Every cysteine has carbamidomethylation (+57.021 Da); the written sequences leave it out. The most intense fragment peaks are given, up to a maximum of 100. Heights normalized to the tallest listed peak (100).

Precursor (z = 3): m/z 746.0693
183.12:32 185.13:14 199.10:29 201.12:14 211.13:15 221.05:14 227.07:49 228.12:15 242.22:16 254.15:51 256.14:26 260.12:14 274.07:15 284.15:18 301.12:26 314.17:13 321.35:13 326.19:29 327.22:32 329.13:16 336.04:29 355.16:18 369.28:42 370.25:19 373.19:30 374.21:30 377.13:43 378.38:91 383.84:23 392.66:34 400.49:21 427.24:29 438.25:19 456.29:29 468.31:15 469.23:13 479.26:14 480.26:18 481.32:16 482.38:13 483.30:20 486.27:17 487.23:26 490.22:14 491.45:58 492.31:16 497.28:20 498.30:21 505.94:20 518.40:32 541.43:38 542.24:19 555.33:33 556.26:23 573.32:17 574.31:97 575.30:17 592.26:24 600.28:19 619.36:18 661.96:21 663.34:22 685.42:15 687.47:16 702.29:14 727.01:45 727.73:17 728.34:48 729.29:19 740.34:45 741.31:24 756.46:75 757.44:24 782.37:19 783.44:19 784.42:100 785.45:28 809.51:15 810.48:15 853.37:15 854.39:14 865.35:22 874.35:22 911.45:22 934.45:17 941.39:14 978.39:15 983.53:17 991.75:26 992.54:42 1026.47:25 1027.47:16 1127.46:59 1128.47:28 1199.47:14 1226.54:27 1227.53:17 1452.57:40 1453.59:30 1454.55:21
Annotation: y3 at 369.28, y3++ at 185.13, y4 at 483.30, y4++ at 242.22, y5 at 619.36, y6 at 782.37, y7 at 911.45, y7++ at 456.29, y8 at 1026.47, y9 at 1127.46, y10 at 1226.54, y12 at 1452.57, y12++ at 727.01, b4 at 438.25, b5 at 574.31, b7 at 784.42, b7++ at 392.66, b9++ at 505.94, b10++ at 555.33, b12++ at 663.34, b13++ at 728.34, b14++ at 809.51, a7 at 756.46, y2 or b2 at 254.15, y17+++ or b17+++ at 661.96, b16++ or y16-H2O++ at 934.45, precursor-H2O+++ at 740.34, b5 iso1 at 575.30, b7 iso1 at 785.45, y8 iso1 at 1027.47, y9 iso1 at 1128.47, y10 iso1 at 1227.53, y12 iso1 at 1453.59
Top candidate: R[+10.0083]SPSK[+8.0142]PLPEVTDEYK[+8.0142]NDVK[+8.0142]
Match confidence: 99%
Modifications: a heavy SILAC label on R1, a heavy SILAC label on K5, a heavy SILAC label on K15 and a heavy SILAC label on K19; Monoisotopic mass: 2235.1837 Da; Explained intensity: 42%; Bond coverage: 11 of 18; Taxon: Homo sapiens; Neutral mass: 2235.186 Da; Order taken from the database: R1-S4, P6-L7, P8-E9, D17-K19

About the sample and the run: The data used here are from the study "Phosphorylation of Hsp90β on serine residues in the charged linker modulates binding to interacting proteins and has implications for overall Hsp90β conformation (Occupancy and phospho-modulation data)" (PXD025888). Organism of origin: Homo sapiens. Spectra from Orbitrap Fusion. Fragment m/z values are accurate only to about 0.5.